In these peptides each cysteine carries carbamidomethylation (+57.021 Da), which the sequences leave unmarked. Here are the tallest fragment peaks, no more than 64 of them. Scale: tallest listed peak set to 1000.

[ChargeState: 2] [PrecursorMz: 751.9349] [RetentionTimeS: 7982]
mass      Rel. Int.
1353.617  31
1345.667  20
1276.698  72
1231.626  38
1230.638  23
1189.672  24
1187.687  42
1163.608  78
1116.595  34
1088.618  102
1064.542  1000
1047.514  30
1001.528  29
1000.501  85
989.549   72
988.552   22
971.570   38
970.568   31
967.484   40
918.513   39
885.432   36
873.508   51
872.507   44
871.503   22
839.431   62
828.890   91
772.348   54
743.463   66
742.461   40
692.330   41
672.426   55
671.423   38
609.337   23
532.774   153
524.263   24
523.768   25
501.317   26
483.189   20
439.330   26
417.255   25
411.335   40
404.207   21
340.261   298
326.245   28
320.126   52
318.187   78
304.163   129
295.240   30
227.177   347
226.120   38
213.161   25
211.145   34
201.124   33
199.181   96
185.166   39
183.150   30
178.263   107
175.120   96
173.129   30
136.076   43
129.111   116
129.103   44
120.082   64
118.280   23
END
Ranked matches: {"ILLVPQTETGLYR": "very high"}
Chemical formula: C69H115N17O20
Calculated monoisotopic mass: 1501.8504 Da
Mass error: +3.2 ppm
Explained intensity: 56%
Bonds covered: 7 of 12
Protein: Bifunctional protein PutA (putA, Q2JYR2)
Neutral mass: 1501.855 Da
Residues whose order the peaks leave open: T7-E8, T9-Y12
Fragment matches: {"y1+": 175.120, "y5+": 609.337, "y7+": 839.431, "y8+": 967.484, "y9+": 1064.542, "y9++": 532.774, "y10+": 1163.608, "y11+": 1276.698, "b2+": 227.177, "b3+": 340.261, "b4+": 439.330, "y9-NH3+": 1047.514, "y9-H2O++": 523.768, "y9-NH3++": 524.263, "a2+": 199.181, "a4+": 411.335, "int LV-CO": 185.166, "int LV": 213.161, "int PQ": 226.120, "int LLV": 326.245, "imm. Y": 136.076}

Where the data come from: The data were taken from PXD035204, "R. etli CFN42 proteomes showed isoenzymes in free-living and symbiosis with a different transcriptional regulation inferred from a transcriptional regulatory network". organism=Rhizobium etli CFN 42. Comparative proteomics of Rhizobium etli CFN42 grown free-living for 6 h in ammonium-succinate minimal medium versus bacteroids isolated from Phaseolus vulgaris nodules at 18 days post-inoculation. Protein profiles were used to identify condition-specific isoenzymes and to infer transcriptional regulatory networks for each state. The sample was digested using trypsin. The mass spectrometer used was LTQ, with HCD as the fragmentation method.